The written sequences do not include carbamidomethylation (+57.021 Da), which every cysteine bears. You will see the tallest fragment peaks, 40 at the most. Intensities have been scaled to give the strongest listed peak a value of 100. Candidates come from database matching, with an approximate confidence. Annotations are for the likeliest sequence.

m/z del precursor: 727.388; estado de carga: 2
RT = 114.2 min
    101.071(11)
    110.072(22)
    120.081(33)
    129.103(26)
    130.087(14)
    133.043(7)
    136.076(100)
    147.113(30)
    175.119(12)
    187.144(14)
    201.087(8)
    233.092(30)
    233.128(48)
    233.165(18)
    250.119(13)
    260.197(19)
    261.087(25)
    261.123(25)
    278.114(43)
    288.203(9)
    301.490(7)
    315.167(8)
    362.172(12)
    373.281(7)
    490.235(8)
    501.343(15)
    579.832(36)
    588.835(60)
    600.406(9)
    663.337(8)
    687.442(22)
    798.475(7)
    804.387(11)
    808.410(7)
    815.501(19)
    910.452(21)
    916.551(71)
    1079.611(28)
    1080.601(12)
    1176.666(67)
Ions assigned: 147.113 y1 +K, 260.197 y2 +L, 373.281 y3 +I, 501.343 y4 +Q, 600.406 y5 +V, 687.442 y6 +S, 815.501 y7 +Q, 916.551 y8 +T, 1079.611 y9 +Y, 1176.666 y10 +P, 588.835 y10++, 278.114 b2 +YN, 129.103 y1-H2O, 130.087 y1-NH3, 798.475 y7-NH3, 579.832 y10-H2O++, 261.087 b2-NH3, 250.119 a2, 233.128 int(PY-CO), 261.123 int(PY), 315.167 int(QSV), 362.172 int(PYT), 490.235 int(PYTQ), 101.071 immonium Q, 136.076 immonium Y
Candidate: YNPYTQSVQILK
P(correct): 99%
PTMs: none
Chemical formula: C67H104N16O20
Calculated monoisotopic mass: 1452.7613 Da
Intensity explained: 77%
Bonds covered: 10 of 11
Protein's organism: Gallus gallus
Observed mass: 1452.761 Da
Residues whose order the peaks leave open: Y1-N2

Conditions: Experimental condition: organism: Gallus gallus; fraction: high-pH fraction 7. The proteins were cleaved with trypsin. Spectra from Q Exactive, fragmentation method HCD.